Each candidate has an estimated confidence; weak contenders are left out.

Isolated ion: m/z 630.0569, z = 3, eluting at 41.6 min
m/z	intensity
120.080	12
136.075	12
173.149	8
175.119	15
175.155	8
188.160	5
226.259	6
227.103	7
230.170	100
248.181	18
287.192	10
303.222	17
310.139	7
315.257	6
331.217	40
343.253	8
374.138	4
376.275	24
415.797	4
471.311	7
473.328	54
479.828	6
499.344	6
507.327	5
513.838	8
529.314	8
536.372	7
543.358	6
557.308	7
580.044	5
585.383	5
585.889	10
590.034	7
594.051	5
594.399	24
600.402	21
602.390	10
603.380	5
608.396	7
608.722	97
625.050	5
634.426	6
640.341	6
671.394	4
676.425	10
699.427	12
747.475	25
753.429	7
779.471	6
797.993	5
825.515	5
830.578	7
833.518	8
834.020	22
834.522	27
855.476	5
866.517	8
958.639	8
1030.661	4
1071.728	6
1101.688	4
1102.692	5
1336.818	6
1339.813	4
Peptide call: [TMT6plex]-TPEM[Oxidation]IIQK[TMT6plex]PK[TMT6plex]
How sure: near certain
Chemical formula: C77[13C]12H153N16[15N]3O22S; Calculated monoisotopic mass: 1887.1472 Da; Backbone bonds with an ion: 7 of 9; Stretches of unproven order: P2-E3, M4-I5
Fragment assignments:
230.17: cleaved tag
303.22: a1
331.22: b1
374.14: internal PEM[Oxidation]
376.28: y1
415.80: y3++
471.31: y4-NH3++
473.33: y2
479.83: y4++
529.31: a3
536.37: y5++
557.31: b3
608.72: parent-CH4SO+++
699.43: b8-H2O++
747.48: y9-CH4SO++
753.43: b5-CH4SO
779.47: y9++
830.58: y3
866.52: b6-CH4SO
958.64: y4
1071.73: y5

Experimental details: Species sampled: Homo sapiens. Sample details: strain: SaOS-2; material: osteosarcoma cells; tmt mix: MST4 overexpression and empty vector control, three replicates each. The proteins were cleaved with trypsin. Fragment spectra were generated by HCD and measured on Orbitrap Fusion.